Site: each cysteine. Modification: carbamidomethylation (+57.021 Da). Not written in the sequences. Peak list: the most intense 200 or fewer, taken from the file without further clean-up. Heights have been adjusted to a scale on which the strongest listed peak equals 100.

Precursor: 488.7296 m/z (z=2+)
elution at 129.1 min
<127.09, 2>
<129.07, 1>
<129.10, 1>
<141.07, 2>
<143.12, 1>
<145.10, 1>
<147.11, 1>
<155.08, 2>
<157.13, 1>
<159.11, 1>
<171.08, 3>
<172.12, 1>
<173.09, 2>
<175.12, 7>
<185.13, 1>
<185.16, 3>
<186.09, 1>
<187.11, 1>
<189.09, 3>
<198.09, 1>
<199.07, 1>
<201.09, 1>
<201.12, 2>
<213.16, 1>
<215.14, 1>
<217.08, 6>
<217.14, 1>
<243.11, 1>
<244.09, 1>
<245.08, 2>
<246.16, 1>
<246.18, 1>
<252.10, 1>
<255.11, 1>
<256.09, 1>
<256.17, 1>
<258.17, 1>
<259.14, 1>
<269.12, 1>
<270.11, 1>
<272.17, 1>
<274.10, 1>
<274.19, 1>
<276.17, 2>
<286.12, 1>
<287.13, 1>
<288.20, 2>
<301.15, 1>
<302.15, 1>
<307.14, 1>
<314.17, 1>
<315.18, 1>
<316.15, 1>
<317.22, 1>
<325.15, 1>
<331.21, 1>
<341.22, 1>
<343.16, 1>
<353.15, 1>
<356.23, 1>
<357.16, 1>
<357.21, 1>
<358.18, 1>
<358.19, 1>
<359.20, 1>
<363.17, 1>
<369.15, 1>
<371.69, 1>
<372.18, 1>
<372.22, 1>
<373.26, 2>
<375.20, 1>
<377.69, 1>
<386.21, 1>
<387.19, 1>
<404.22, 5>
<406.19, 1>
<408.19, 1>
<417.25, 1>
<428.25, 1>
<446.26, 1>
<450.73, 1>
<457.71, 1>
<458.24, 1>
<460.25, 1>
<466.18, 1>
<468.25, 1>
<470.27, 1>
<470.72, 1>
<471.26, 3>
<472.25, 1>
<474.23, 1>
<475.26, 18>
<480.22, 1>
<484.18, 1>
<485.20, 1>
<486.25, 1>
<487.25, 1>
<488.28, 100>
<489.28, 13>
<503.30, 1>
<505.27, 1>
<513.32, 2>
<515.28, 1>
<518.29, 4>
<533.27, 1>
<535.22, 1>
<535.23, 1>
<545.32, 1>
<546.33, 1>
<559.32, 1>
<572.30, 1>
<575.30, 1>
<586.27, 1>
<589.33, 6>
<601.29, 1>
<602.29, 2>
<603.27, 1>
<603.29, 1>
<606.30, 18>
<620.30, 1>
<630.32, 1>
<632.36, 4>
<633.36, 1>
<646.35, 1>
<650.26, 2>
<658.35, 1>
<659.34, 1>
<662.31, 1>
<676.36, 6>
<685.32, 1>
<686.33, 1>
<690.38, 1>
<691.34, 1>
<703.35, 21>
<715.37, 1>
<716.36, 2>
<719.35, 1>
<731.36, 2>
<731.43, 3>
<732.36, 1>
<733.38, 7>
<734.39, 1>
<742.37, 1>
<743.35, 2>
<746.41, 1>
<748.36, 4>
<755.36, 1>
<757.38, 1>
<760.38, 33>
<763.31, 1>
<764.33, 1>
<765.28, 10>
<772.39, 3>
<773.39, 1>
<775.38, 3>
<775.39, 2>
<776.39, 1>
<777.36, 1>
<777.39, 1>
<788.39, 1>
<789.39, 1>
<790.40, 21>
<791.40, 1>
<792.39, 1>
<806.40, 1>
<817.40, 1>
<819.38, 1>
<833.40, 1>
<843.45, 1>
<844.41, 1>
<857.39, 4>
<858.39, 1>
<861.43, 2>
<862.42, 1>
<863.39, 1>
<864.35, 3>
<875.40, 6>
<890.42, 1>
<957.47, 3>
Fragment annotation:
y(1) 175.12
y(2) 276.17
y(3) 404.22
y(4) 475.26
y(5) 606.30
y(6) 703.35
y(7) 760.38
y(8) 875.40
b(2) 217.08
b(3) 274.10
y(2)-NH3 259.14
y(3)-H2O 386.21
y(6)-NH3 686.33
y(7)-H2O 742.37
y(7)-NH3 743.35
y(7)-H2O++ 371.69
y(7)-NH3++ 372.18
y(8)-H2O 857.39
b(2)-H2O 199.07
b(3)-H2O 256.09
b(4)-H2O 353.15
b(5)-H2O 484.18
a(2) 189.09
internal GP-CO 127.09
internal GP 155.08
internal DGP 270.11
internal GPM 286.12
internal GPMA 357.16
y(8)-H2O isotope 858.39
Proposed peptide: TDGPMAQTR
Estimated probability: 99%
Theoretical neutral mass: 975.4444 Da | Mass error: +0.3 ppm | Matched intensity: 31% | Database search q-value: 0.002 | Protein: Elongation factor Tu (tuf, A0A6N2SEV4) | Position in protein: 111-119 | Organism: Schaalia odontolytica | Precursor neutral mass: 975.445 Da | Peptide ends: one end was not made by the enzyme | Order taken from the database: none

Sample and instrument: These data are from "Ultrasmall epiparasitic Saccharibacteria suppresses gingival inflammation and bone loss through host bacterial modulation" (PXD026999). Material from Schaalia odontolytica was analysed. Conditions of this sample: material: cell wall; medium: brain heart infusion (BHI) broth; time: 24 h growth; extract: mutanolysin-released cell wall proteins. Proteolysis: trypsin. Instrument of acquisition: Orbitrap Fusion.